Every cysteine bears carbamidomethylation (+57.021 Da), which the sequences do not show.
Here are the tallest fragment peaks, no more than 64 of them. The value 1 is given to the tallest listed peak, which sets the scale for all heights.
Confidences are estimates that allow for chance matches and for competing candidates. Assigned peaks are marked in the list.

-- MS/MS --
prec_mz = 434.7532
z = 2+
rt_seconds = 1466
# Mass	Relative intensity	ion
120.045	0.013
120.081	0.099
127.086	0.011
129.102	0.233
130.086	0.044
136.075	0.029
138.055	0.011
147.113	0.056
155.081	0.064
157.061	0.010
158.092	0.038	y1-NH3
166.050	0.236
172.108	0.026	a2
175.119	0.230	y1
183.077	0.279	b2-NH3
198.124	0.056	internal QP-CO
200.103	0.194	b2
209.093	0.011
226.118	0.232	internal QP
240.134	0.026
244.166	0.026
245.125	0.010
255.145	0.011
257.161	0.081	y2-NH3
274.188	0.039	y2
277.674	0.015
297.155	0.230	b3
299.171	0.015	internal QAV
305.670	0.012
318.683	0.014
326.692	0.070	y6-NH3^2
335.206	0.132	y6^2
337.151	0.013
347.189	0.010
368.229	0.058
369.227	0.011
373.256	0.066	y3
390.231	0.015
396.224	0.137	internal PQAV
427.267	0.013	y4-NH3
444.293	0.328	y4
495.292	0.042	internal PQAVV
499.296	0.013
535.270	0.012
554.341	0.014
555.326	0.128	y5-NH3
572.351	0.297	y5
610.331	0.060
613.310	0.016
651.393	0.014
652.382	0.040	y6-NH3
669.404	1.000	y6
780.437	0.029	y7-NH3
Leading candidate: AQPQAVVR
Est. probability: 99%
Modified residues: none; Error: -0.9 ppm; Explained intensity: 76%; Cleavages seen: 6 of 7; Organism: Treponema denticola; Observed mass: 867.492 Da; Specificity: one end was not made by the enzyme

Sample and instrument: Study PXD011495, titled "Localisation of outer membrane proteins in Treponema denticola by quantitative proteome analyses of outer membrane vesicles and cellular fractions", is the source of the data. Sample source (organism): Treponema denticola ATCC 35405. The sample: strain: ATCC 35405. Protease used: trypsin. Note that the data were acquired on Q Exactive with HCD fragmentation.